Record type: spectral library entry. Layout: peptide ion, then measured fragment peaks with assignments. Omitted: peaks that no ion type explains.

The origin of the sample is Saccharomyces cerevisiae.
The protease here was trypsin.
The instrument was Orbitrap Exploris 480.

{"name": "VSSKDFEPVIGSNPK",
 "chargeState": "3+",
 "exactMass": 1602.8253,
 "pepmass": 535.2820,
 "mass_to_charge": [102.055, 120.081, 129.102, 147.113, 159.113, 169.133, 171.114, 187.108, 197.128, 216.135, 226.155, 227.102, 244.165, 308.177, 341.182, 358.210, 372.190, 397.190, 402.239, 406.239, 418.195, 428.215, 445.240, 445.717, 484.252, 499.257, 502.263, 597.334, 615.346, 636.334, 646.317, 664.335, 714.412, 765.382, 775.370, 793.372, 811.465, 890.435, 989.495],
 "ab": [11, 16, 28, 10, 13, 32, 5, 15, 17, 5, 10, 4, 39, 4, 5, 7, 6, 4, 3, 11, 4, 3, 10, 10, 5, 5, 71, 4, 100, 3, 4, 9, 18, 4, 7, 46, 24, 4, 10],
 "label": ["immonium E", "immonium F", "y1-H2O", "y1", "a2", "internal-PV-CO", "internal-IG", "b2", "internal-PV", "internal-SK", "y2-H2O", "internal-EP", "y2", "y6(2+)", "y3-NH3", "y3", "internal-IGSN", "b7(2+)", "b4", "y8(2+)", "internal-SSKD", "y4-NH3", "y4", "b8(2+)", "y5-H2O", "b5-H2O", "y5", "y6-H2O", "y6", "a6", "b6-H2O", "b6", "y7", "a7", "b7-H2O", "b7", "y8", "b8", "b9"]}
Reliability: 0.99

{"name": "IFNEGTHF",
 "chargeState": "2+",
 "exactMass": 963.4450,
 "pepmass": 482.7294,
 "mass_to_charge": [102.055, 110.071, 120.081, 233.164, 261.160, 285.135, 303.145, 375.208, 404.198, 425.181, 461.211, 572.250, 590.256, 686.296, 687.273, 704.299, 833.368, 851.361],
 "ab": [9, 39, 100, 63, 14, 7, 55, 7, 7, 6, 18, 10, 14, 17, 21, 53, 7, 43],
 "label": ["immonium E", "immonium H", "immonium F", "a2", "b2", "y2-H2O", "y2", "b3", "y3", "internal-EGTH", "y4", "y5-H2O", "y5", "y6-H2O", "y6-NH3", "y6", "y7-H2O", "y7"]}
Reliability: 0.99